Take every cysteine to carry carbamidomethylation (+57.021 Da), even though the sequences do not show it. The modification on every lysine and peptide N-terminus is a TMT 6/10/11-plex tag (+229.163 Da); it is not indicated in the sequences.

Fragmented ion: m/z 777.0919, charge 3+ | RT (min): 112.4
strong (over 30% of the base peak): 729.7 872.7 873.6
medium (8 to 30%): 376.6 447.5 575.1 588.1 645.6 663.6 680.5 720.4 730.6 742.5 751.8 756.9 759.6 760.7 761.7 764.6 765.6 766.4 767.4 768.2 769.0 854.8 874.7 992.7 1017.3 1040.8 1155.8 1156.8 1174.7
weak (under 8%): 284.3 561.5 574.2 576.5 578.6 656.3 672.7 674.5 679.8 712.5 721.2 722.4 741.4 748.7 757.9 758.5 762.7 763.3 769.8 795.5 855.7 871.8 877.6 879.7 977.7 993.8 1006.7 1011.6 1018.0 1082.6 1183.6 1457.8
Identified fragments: 376.6 is y_1 +K, 447.5 is y_2 +A, 576.5 is y_3 +E, 663.6 is y_4 +S, 1006.7 is y_7 +N(deam)LD, 1174.7 is y_9 +PA, 588.1 is y_9 2+, 1457.8 is y_12 +PAD, 729.7 is y_12 2+, 759.6 is b_5, 872.7 is b_6 +I, 1040.8 is b_8 +PA, 1155.8 is b_9 +D, 578.6 is b_9 2+, 977.7 is b_17 2+, 645.6 is y_10 2+ or y_4-H2O, 873.6 is b_6 13C, 1156.8 is b_9 13C
First choice: TVELSIPADPAN(deam)LDSEAK - 95%
Elemental formula: C96[13C]8H171N21[15N]2O36
Explained intensity: 49%
Protein: Acetyl-CoA carboxylase 1 (Acaca, Q5SWU9)
Protein positions: 1991-2008
Species: Mus musculus
Residues whose order the peaks leave open: T1-S5, P7-A8, P10-A11, N12-D14

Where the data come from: This one is from Mus musculus. Sample conditions: strain: CL4 TCR transgenic BALB/c; material: CD8+ cytotoxic T cells; medium: IL-2 medium; extract: streptavidin pull-down of APEX2 biotinylated proteins. The protease used was trypsin. Instrument used: Orbitrap Fusion. Fragmentation used: CID. The fragment scans are low resolution (about ±0.5 m/z).